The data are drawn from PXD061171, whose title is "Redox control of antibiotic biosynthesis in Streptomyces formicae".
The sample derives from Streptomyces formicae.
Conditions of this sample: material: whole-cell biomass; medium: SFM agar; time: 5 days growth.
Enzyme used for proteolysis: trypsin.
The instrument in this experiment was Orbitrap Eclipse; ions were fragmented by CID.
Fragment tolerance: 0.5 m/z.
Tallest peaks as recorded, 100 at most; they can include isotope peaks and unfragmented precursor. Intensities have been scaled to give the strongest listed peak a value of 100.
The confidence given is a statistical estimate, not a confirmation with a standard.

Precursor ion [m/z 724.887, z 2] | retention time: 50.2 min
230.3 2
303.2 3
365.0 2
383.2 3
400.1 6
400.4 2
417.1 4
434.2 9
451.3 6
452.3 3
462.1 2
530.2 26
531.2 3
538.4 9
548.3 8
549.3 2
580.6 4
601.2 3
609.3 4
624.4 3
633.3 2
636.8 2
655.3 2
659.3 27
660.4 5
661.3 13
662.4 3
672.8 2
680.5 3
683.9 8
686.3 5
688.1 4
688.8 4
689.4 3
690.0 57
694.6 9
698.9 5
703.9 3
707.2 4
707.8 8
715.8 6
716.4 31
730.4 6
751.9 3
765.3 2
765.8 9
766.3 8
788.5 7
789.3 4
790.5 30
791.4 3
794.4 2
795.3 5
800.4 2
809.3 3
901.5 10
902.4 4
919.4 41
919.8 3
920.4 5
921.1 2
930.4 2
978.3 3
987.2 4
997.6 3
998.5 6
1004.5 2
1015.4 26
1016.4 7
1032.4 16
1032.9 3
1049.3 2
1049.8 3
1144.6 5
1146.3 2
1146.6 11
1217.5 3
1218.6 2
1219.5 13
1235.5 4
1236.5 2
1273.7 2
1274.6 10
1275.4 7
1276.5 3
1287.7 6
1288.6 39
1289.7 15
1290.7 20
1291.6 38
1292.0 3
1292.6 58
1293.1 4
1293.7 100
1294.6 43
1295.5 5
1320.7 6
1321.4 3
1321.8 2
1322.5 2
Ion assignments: b5 = 919.4, b4 = 790.5, y5 = 659.3, y4 or b2-H2O = 530.2, y8 = 1015.4, b6 = 1032.4, b3 = 661.3, b7 = 1146.6, y7 = 901.5, b8 = 1274.6, b1 = 434.2, b2 = 548.3, y8 iso1 = 1016.4, b8 iso1 = 1275.4, y6 = 788.5, y5 iso1 = 660.4, y6 iso1 = 789.3, y3 = 417.1, b3 iso1 = 662.4, b4 iso1 = 791.4, y2 = 303.2, a3 = 633.3, b2 iso1 = 549.3
Top hit: (tmtpro)-ENLEELNQR (prob. 0.99)
Elemental formula: C54[13C]7H102N16[15N]2O22 | Calculated mass: 1447.7592 Da | Bond coverage: 8 of 8 | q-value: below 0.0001 | Measured neutral mass: 1447.759 Da | Residues whose order the peaks leave open: none